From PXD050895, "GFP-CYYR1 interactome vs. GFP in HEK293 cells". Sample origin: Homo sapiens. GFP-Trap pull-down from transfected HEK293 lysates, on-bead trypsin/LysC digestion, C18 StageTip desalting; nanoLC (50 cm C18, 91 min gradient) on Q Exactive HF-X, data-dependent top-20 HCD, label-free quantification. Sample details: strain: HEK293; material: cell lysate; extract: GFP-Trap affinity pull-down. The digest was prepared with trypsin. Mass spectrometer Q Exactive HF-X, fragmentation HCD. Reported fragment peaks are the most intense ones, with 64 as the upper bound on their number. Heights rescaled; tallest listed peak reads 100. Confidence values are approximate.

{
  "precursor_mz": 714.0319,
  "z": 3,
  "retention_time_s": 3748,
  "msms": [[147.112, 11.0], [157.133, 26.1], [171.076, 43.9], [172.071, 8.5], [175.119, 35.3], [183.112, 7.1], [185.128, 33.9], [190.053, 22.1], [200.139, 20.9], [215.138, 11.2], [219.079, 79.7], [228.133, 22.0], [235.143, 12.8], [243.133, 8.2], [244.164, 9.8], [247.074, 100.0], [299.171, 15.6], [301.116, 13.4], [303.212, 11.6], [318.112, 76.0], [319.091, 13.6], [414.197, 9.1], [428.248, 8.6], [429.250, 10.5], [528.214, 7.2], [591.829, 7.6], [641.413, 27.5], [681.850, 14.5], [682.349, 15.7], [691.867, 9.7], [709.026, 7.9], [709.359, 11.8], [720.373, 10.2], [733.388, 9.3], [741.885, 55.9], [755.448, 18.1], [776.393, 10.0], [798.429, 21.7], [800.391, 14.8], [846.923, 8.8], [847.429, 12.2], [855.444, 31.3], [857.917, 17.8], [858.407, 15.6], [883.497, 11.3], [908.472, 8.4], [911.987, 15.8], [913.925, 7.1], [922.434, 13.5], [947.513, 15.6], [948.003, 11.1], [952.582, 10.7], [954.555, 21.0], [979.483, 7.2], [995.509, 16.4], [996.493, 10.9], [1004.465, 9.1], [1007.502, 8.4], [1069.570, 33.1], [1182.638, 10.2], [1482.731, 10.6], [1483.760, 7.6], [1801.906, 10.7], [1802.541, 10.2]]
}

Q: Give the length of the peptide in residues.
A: It contains 19 residues.

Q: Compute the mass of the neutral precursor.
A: Taking the proton mass 1.00728 off the m/z and then multiplying by 3 gives 2139.074 Da.

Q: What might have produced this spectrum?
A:
1. DMALNIGNEIDAQNPQIKR (confidence 0.99)

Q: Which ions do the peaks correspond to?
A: 175.119 y1, 303.212 y2, 641.413 y5, 755.448 y6, 883.497 y7, 954.555 y8, 1069.570 y9, 1182.638 y10, 591.829 y10++, 741.885 y13++, 798.429 y14++, 855.444 y15++, 911.987 y16++, 947.513 y17++, 247.074 b2, 318.112 b3, 200.139 y3-NH3++, 846.923 y15-NH3++, 528.214 b5-NH3, 219.079 a2, 157.133 internal AL-CO, 172.071 internal GN, 185.128 internal AL, 215.138 internal EI-CO, 228.133 internal LN, 243.133 internal EI, 299.171 internal ALN, 301.116 internal GNE, 414.197 internal IGNE, 847.429 y15-NH3++ 13C

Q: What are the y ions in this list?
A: y1, y2, y5, y6, y7, y8, y9, y10, y13, y14, y15, y16 and y17.

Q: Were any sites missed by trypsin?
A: The count is 1, after K18.

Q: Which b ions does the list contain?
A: b2 and b3.